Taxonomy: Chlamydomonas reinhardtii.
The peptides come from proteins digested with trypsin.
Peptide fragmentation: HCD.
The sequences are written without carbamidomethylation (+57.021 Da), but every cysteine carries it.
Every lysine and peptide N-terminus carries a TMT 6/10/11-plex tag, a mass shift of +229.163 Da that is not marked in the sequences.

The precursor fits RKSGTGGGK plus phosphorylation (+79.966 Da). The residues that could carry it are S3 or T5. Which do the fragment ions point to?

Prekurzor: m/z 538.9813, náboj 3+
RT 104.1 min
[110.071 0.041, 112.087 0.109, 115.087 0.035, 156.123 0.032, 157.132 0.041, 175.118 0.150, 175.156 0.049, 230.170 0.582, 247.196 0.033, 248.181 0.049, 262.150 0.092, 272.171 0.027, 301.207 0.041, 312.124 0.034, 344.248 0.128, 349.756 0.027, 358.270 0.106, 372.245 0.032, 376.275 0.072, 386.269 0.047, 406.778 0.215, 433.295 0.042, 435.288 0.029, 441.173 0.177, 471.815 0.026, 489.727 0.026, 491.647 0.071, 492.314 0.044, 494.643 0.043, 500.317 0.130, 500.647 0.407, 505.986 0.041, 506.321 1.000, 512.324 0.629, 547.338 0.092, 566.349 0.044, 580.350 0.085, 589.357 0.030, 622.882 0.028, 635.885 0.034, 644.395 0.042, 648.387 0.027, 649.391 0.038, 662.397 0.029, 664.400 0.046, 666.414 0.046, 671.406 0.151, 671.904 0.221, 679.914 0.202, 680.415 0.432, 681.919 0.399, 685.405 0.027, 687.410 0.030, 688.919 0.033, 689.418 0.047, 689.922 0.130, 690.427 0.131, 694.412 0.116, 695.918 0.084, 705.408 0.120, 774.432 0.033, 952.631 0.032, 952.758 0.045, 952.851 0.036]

What is seen for y5 at 648.387 and y6 at 705.408 fits S3 and does not fit T5. Position of the modification: S3. Written out: RKS[Phospho]GTGGGK.

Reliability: almost certain, 99%
Peaks accounted for: 112.087 is imm. R-NH3; 230.170 is cleaved tag; 376.275 is y1; 386.269 is b1; 406.778 is b3-H3PO4^2; 433.295 is y2; 435.288 is b4-H3PO4^2; 506.321 is parent-H3PO4^3; 547.338 is y4; 566.349 is y8-H3PO4^2; 648.387 is y5; 705.408 is y6; 774.432 is y7-H3PO4